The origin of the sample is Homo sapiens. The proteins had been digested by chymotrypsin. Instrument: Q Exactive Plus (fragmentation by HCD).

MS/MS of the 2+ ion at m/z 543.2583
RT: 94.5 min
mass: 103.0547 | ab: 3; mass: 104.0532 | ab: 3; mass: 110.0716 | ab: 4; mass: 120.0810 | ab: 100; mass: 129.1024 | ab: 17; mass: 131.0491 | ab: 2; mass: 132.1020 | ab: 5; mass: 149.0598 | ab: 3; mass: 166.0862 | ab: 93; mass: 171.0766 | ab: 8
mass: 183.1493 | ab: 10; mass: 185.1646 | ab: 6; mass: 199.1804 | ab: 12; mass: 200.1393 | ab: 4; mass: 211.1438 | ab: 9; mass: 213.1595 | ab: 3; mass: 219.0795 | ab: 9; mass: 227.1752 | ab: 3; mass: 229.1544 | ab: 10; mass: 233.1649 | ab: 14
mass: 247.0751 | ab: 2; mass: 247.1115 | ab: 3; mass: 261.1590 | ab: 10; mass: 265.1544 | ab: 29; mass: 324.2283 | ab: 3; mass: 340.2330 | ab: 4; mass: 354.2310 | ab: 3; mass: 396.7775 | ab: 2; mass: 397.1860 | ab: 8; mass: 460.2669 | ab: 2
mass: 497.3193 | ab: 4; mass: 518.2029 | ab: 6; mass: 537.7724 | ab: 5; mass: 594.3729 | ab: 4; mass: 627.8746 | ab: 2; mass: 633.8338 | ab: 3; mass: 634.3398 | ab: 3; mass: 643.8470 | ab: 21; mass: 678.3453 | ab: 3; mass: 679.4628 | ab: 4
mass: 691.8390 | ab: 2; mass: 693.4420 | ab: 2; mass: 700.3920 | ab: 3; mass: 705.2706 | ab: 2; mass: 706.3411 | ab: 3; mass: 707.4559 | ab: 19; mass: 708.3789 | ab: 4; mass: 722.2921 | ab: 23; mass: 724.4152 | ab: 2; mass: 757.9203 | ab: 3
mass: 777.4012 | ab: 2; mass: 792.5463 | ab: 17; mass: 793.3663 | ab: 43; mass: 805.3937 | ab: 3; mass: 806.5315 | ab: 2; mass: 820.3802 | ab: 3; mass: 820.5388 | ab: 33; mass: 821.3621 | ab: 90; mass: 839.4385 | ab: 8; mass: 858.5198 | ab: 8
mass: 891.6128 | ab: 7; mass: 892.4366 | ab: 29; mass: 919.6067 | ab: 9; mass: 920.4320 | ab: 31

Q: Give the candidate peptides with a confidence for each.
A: DMDRFGVVF
Estimated probability: 99%
Not ruled out: none in contention

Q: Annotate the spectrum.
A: 166.0862 (y1), 265.1544 (y2), 724.4152 (y6), 839.4385 (y7), 247.0751 (b2), 518.2029 (b4), 722.2921 (b6), 821.3621 (b7), 920.4320 (b8), 705.2706 (b6-NH3), 219.0795 (a2), 793.3663 (a7), 892.4366 (a8), 460.2669 (int RFGV), 104.0532 (imm M), 120.0810 (imm F)

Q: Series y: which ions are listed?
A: y1, y2, y6 and y7.